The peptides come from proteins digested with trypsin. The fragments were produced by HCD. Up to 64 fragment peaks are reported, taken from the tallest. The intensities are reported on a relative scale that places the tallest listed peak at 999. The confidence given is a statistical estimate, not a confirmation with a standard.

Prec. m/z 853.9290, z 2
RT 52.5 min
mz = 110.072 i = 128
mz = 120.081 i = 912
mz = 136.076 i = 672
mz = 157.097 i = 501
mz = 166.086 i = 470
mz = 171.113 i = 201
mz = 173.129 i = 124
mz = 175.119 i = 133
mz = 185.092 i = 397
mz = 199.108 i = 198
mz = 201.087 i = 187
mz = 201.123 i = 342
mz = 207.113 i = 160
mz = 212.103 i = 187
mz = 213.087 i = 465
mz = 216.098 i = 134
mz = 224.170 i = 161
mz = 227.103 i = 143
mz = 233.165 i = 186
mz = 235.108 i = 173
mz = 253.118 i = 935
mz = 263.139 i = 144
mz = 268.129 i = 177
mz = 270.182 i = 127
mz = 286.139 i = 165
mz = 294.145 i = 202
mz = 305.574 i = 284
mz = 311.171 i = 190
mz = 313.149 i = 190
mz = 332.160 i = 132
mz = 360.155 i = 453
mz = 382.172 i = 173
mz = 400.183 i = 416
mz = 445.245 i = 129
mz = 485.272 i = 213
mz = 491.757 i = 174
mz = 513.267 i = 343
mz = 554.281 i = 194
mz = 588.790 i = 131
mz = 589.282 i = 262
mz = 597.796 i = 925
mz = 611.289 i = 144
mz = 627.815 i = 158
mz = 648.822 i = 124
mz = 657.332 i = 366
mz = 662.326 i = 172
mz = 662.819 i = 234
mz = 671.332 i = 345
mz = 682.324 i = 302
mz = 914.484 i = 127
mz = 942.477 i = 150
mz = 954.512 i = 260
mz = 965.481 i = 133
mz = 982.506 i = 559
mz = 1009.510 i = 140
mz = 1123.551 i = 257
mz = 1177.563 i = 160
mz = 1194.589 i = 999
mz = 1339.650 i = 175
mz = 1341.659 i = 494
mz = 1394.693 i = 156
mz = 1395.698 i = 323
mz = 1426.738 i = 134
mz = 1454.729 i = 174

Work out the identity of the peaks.
120.081: immonium F; 157.097: a2; 166.086: y1; 171.113: int PT-CO; 173.129: int IS-CO; 185.092: b2; 199.108: int PT; 201.123: int IS; 213.087: int PD; 216.098: int TN; 235.108: y2-H2O; 253.118: y2; 268.129: b3-H2O; 286.139: b3; 313.149: int PTN; 360.155: int PDF; 382.172: b4-H2O; 400.183: b4; 485.272: a5; 491.757: b9(2+); 513.267: b5; 588.790: b11-H2O(2+); 589.282: b11-NH3(2+); 597.796: b11(2+); 662.326: b12-H2O(2+); 662.819: b12-NH3(2+); 671.332: b12(2+); 954.512: a9; 965.481: b9-NH3; 982.506: b9; 1009.510: y8; 1123.551: y9; 1177.563: b11-NH3; 1194.589: b11; 1341.659: b12; 1426.738: a13; 1454.729: b13

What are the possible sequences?
SPTNLANRQPDFISF - 0.99